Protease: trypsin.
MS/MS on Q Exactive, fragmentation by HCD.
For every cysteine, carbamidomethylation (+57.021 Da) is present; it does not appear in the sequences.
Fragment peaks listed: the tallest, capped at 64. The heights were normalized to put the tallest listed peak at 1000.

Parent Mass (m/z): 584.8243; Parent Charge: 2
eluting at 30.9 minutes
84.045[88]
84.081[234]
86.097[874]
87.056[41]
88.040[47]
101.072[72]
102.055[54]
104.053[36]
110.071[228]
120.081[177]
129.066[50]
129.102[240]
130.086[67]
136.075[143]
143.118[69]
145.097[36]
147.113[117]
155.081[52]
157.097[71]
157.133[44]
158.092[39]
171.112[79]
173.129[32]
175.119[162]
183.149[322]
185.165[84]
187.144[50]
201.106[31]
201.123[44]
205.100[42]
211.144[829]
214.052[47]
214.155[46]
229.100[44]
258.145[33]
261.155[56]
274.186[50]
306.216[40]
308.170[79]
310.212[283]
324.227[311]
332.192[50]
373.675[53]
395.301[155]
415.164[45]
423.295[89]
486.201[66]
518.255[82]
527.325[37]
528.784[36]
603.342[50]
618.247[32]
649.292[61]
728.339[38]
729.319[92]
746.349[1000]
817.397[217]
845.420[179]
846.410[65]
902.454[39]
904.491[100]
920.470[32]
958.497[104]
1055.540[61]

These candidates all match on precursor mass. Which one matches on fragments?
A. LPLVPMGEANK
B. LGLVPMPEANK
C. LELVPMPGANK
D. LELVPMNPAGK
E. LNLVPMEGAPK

The peptide is LPLVPMGEANK (A). Matched fragment ions of the b and y series: 13 for A, 5 for B, 4 for C, 2 for D and 2 for E.

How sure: 99%
Ions assigned:
84.045 imm E-H2O
84.081 imm K-NH3
86.097 imm L/I
87.056 imm N
102.055 imm E
104.053 imm M
129.102 y1-H2O
130.086 y1-NH3
147.113 y1
183.149 a2
201.106 int. PM-CO
211.144 b2
229.100 int. PM
261.155 y2
306.216 b3-H2O
310.212 int. PLV
324.227 b3
332.192 y3
373.675 y7²⁺
395.301 a4
415.164 int. PMGE
423.295 b4
486.201 int. PMGEA
518.255 y5
649.292 y6
728.339 y7-H2O
729.319 y7-NH3
746.349 y7
845.420 y8
958.497 y9
1055.540 y10